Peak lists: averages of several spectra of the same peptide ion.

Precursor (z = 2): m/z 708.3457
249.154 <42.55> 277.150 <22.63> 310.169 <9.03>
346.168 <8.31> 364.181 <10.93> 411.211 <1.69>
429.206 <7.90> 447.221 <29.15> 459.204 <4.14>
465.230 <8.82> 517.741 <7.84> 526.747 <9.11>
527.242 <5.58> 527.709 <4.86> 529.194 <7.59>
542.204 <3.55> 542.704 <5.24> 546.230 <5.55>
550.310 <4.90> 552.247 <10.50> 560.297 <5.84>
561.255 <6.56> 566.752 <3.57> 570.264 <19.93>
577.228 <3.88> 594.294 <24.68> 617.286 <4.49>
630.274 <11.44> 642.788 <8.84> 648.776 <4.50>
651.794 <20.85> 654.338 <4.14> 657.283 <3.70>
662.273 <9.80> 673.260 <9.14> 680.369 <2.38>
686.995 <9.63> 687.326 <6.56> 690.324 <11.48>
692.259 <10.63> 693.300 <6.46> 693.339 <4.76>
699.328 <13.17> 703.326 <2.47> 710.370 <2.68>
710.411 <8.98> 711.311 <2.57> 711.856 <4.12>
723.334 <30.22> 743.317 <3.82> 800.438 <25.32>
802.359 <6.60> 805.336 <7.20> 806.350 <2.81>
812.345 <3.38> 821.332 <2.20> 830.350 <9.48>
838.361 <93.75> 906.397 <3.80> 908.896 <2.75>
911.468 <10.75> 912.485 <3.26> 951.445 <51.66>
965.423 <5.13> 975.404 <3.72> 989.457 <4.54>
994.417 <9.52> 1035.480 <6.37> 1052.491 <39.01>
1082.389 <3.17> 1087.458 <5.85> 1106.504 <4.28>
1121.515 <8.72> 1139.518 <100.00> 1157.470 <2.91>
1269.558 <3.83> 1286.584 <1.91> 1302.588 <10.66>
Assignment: LYSTIDEFHYK
Conf.: almost certain
Mods: none | Molecular formula: C67H94N14O20 | Theoretical neutral mass: 1414.6769 Da | Order not fixed by the main ion series: F8-H9
Fragment annotation:
1139.518 → y9
838.361 → y6
951.445 → y7
249.154 → a2
1052.491 → y8
723.334 → y5
594.294 → y4
277.150 → b2
651.794 → y10²⁺
570.264 → y9²⁺
699.328 → prec-H2O²⁺
364.181 → b3
1302.588 → y10
526.747 → y8²⁺
310.169 → y2
642.788 → y10-H2O²⁺
465.230 → b4
1121.515 → y9-H2O
346.168 → b3-H2O
517.741 → y8-H2O²⁺
529.194 → int. DEFH
561.255 → y9-H2O²⁺
560.297 → b5-H2O
527.242 → y8²⁺ isotope
693.339 → b6
1106.504 → b9
459.204 → int. TIDE
577.228 → int. EFHY
1269.558 → b10
821.332 → y6-NH3

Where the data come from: The sample was obtained from Zea mays. For these spectra the fragmentation method was CID.